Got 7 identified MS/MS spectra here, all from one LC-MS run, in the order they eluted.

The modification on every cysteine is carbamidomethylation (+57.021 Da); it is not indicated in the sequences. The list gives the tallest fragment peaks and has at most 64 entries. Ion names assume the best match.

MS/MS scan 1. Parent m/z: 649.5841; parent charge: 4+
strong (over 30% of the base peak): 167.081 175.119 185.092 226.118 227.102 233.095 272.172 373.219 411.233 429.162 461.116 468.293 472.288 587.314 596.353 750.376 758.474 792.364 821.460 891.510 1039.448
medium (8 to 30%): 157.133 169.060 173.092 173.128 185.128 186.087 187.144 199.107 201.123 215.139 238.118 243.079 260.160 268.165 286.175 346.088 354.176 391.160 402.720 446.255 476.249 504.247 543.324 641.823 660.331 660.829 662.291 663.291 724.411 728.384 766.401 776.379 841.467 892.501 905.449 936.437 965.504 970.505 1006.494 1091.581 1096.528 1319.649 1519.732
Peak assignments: 175.119 is y1; 468.293 is y4; 596.353 is y5; 724.411 is y6; 821.460 is y7; 411.233 is y7(2+); 892.501 is b8; 1091.581 is b10; 1519.732 is b14; 402.720 is y7-NH3(2+); 587.314 is y11-H2O(2+); 173.092 is a2; 354.176 is int(PQQ); 429.162 is int(PESD)
Plausible peptides:
  EAPEVLRPAQPESDPSAPQQPPVR [0.90]
Molecular formula: C112H179N33O38 | Theoretical neutral mass: 2594.3089 Da | Species: Ruegeria pomeroyi

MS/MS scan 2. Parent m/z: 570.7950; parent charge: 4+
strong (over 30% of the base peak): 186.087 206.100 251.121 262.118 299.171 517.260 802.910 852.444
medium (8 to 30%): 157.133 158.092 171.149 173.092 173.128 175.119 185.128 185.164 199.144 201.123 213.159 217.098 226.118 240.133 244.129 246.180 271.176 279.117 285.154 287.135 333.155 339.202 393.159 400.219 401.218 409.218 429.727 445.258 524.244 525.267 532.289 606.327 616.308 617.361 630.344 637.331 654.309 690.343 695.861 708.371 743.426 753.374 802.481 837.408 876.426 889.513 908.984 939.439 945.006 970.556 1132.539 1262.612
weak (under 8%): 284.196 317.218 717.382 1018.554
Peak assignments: 246.180 is y2; 317.218 is y3; 617.361 is y6; 802.481 is y8; 889.513 is y9; 445.258 is y9(2+); 695.861 is y13(2+); 753.374 is y14(2+); 802.910 is y15(2+); 852.444 is y16(2+); 908.984 is y17(2+); 606.327 is y17(3+); 279.117 is b2; 393.159 is b3; 1262.612 is b11; 251.121 is a2; 284.196 is int(ALV); 299.171 is int(NAL); 333.155 is int(FNA)
Plausible peptides:
  MFNALVVDKDEESGKTQAAVK [0.99]
Molecular formula: C98H162N26O34S | Theoretical neutral mass: 2279.1467 Da | Species: Ruegeria pomeroyi

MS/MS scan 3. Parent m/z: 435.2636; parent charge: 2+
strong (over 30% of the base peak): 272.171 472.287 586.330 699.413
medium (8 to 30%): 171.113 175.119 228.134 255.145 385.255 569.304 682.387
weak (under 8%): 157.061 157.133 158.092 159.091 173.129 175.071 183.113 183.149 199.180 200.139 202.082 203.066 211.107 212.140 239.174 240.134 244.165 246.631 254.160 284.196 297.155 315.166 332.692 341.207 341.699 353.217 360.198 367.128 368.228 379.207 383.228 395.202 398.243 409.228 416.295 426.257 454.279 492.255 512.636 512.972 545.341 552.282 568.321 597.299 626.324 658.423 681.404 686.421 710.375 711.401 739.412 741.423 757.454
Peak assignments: 175.119 is y1; 272.171 is y2; 385.255 is y3; 472.287 is y4; 586.330 is y5; 699.413 is y6; 171.113 is b2; 284.196 is b3; 398.243 is b4; 158.092 is y1-NH3; 254.160 is y2-H2O; 255.145 is y2-NH3; 368.228 is y3-NH3; 454.279 is y4-H2O; 228.134 is y4-NH3(2+); 568.321 is y5-H2O; 569.304 is y5-NH3; 681.404 is y6-H2O; 682.387 is y6-NH3; 341.207 is y6-H2O(2+); 341.699 is y6-NH3(2+); 426.257 is precursor-H2O(2+); 202.082 is int(NS); 297.155 is int(LNS-H2O); 315.166 is int(LNS)
Plausible peptides:
  GLLNSLPR [0.99]
Molecular formula: C38H68N12O11 | Theoretical neutral mass: 868.5131 Da | Species: Ruegeria pomeroyi

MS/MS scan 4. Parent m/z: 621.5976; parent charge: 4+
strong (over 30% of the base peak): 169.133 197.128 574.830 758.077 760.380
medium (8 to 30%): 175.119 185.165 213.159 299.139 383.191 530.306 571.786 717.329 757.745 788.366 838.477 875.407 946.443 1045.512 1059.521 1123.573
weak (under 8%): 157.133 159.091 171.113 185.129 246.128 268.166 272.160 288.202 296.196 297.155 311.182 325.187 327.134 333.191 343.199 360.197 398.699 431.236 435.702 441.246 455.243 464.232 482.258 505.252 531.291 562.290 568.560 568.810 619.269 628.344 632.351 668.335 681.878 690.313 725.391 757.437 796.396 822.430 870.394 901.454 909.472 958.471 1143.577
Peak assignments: 175.119 is y1; 531.291 is y5; 628.344 is y6; 838.477 is y8; 574.830 is y11(2+); 681.878 is y13(2+); 725.391 is y20(3+); 757.745 is y21(3+); 568.560 is y21(4+); 213.159 is b2; 185.165 is a2; 311.182 is int(PGR); 383.191 is int(VPGE); 668.335 is int(PGERID); 568.810 is y21(4+) 13C; 758.077 is y21(3+) 13C
Plausible peptides:
  IVPGERIDQLVDPGRPIPPASTR [0.90]
Molecular formula: C109H183N33O33 | Theoretical neutral mass: 2482.3656 Da | Species: Ruegeria pomeroyi

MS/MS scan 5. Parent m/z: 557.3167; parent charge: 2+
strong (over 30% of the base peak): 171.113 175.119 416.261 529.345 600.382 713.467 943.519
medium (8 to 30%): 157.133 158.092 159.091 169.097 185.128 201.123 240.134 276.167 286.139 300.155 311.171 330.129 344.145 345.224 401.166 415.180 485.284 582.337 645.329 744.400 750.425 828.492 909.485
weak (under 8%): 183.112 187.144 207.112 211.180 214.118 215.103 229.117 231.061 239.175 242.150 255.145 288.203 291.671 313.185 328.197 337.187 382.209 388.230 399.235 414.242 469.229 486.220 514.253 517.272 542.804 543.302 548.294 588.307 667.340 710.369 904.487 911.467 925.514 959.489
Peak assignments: 175.119 is y1; 288.203 is y2; 345.224 is y3; 416.261 is y4; 529.345 is y5; 600.382 is y6; 713.467 is y7; 828.492 is y8; 943.519 is y9; 171.113 is b2; 286.139 is b3; 401.166 is b4; 514.253 is b5; 158.092 is y1-NH3; 328.197 is y3-NH3; 399.235 is y4-NH3; 925.514 is y9-H2O; 157.133 is int(LA-CO); 185.128 is int(LA); 201.123 is int(DL-CO); 215.103 is int(VD); 229.117 is int(DL); 231.061 is int(DD); 242.150 is int(LAG); 300.155 is int(DLA); 313.185 is int(ALAG); 330.129 is int(VDD); 344.145 is int(DDL); 415.180 is int(DDLA)
Plausible peptides:
  AVDDLALAGLR [0.99]
Molecular formula: C48H84N14O16 | Theoretical neutral mass: 1112.6190 Da | Species: Ruegeria pomeroyi

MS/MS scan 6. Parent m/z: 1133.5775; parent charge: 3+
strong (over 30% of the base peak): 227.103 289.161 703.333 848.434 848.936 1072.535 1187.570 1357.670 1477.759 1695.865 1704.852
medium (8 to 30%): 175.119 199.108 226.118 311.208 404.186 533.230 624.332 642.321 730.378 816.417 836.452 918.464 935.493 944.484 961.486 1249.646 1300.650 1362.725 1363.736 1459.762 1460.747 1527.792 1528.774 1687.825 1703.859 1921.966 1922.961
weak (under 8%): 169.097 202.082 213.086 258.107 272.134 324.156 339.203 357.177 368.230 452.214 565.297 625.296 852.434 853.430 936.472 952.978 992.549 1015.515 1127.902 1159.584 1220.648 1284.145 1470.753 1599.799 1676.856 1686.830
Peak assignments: 175.119 is y1; 289.161 is y2; 404.186 is y3; 533.230 is y4; 703.333 is y6; 816.417 is y7; 944.484 is y8; 1015.515 is y9; 1072.535 is y10; 1187.570 is y11; 1300.650 is y12; 1357.670 is y13; 1470.753 is y14; 1527.792 is y15; 1695.865 is y17; 848.434 is y17(2+); 1921.966 is y19; 961.486 is y19(2+); 258.107 is b2; 357.177 is b3; 642.321 is b5; 935.493 is b8; 1249.646 is b11; 1362.725 is b12; 1477.759 is b13; 1703.859 is b15; 852.434 is b15(2+); 936.472 is b17(2+); 272.134 is y2-NH3; 952.978 is y19-NH3(2+); 625.296 is b5-NH3; 918.464 is b8-NH3; 1459.762 is b13-H2O; 1460.747 is b13-NH3; 730.378 is b13-H2O(2+); 1686.830 is b15-NH3; 1127.902 is precursor-NH3(3+); 169.097 is int(PA); 199.108 is int(PE-CO); 202.082 is int(SN); 213.086 is int(DP); 226.118 is int(PAG); 227.103 is int(PE); 324.156 is int(PEP); 339.203 is int(PAGL); 452.214 is int(PEPAG); 565.297 is int(PEPAGL); 848.936 is y17(2+) 13C; 1704.852 is b15 13C; 1922.961 is y19 13C
Plausible peptides:
  QEVERPPVLSNLDPEPAGLGLDGAQLGLEDNR [0.99]
Molecular formula: C145H236N42O52 | Theoretical neutral mass: 3397.7114 Da | Species: Ruegeria pomeroyi

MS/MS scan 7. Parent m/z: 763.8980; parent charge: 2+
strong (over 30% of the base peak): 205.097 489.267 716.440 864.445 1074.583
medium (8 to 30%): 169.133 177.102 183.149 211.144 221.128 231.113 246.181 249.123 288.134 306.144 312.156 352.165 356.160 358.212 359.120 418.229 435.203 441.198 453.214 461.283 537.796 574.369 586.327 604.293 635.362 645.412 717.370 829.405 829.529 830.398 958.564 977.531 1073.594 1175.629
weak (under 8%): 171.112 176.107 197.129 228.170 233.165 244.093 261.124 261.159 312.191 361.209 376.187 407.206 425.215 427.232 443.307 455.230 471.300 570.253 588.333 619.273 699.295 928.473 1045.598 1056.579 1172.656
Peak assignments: 246.181 is y2; 361.209 is y3; 418.229 is y4; 489.267 is y5; 604.293 is y6; 864.445 is y8; 977.531 is y9; 1074.583 is y10; 537.796 is y10(2+); 1175.629 is y11; 205.097 is b2; 352.165 is b3; 453.214 is b4; 228.170 is y2-H2O; 1056.579 is y10-H2O; 435.203 is b4-H2O; 177.102 is a2; 425.215 is a4; 183.149 is int(PL-CO); 211.144 is int(PL); 221.128 is int(FT-CO); 231.113 is int(FT-H2O); 233.165 is int(LF-CO); 244.093 is int(DAG); 249.123 is int(FT); 261.159 is int(LF); 288.134 is int(GFT-H2O); 306.144 is int(GFT); 312.191 is int(TPL); 358.212 is int(PLF); 359.120 is int(DAGD); 376.187 is int(FID); 471.300 is int(PLFI); 586.327 is int(PLFID)
Plausible peptides:
  FGFTPLFIDAGDVK [0.99]
Molecular formula: C74H107N15O20 | Theoretical neutral mass: 1525.7817 Da | Species: Ruegeria pomeroyi

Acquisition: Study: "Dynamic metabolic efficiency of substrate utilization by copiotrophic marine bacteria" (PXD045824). Organisms in this study: Alteromonas macleodii and Ruegeria pomeroyi DSS-3. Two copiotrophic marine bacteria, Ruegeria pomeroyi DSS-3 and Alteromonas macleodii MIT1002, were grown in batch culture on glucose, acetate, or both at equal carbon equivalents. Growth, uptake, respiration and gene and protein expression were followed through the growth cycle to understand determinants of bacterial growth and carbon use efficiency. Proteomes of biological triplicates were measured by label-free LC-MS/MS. Recorded for this sample: strain: DSS-3; material: cells; medium: acetate. Cleavage enzyme: trypsin. Measured on Orbitrap Fusion.